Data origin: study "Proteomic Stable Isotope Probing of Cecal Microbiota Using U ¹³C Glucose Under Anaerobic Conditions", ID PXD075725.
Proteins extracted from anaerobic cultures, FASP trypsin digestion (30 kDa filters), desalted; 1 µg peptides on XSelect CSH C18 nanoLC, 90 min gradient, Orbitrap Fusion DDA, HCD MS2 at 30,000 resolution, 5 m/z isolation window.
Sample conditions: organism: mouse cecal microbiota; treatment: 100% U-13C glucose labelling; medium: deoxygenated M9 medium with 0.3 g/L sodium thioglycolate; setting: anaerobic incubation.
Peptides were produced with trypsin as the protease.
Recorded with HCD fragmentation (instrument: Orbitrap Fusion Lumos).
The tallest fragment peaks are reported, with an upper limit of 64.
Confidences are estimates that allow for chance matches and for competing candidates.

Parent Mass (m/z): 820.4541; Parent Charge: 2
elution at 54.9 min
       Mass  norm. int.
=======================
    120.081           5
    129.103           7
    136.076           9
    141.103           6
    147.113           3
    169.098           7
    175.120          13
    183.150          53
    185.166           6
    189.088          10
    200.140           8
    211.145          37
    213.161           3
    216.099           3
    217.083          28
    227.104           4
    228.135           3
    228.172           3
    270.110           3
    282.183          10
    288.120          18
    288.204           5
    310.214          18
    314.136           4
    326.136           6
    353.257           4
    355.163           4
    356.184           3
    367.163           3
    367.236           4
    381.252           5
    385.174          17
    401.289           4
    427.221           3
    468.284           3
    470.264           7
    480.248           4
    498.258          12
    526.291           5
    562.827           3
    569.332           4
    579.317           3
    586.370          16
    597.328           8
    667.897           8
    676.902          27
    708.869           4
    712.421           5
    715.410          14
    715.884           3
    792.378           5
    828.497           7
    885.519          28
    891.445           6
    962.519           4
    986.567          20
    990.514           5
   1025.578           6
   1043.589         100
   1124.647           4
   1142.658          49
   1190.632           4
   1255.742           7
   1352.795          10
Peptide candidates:
1) SEAPIVGTGLEGQLIR	low, 50%
2) SEAPIVGTGIEGQLIR	low, 50%
These differ only by I and L, which have the same mass.
Fragment assignments (best match): 141.103 = int AP-CO; 169.098 = int AP; 175.120 = y1; 183.150 = int PI-CO; 185.166 = int IV-CO; 189.088 = a2; 211.145 = int PI; 213.161 = int IV; 216.099 = int GTG; 217.083 = b2; 270.110 = b3-H2O; 282.183 = int API; 288.120 = b3; 288.204 = y2; 310.214 = int PIV; 367.163 = b4-H2O; 367.236 = int PIVG; 381.252 = int APIV; 385.174 = b4; 401.289 = y3; 468.284 = int PIVGT; 470.264 = a5; 480.248 = b5-H2O; 498.258 = b5; 562.827 = y11-H2O 2+; 569.332 = a6; 579.317 = b6-H2O; 586.370 = y5; 597.328 = b6; 667.897 = y13-H2O 2+; 676.902 = y13 2+; 712.421 = y14 2+; 715.410 = y6; 828.497 = y7; 885.519 = y8; 986.567 = y9; 1025.578 = y10-H2O; 1043.589 = y10; 1124.647 = y11-H2O; 1142.658 = y11; 1255.742 = y12; 1352.795 = y13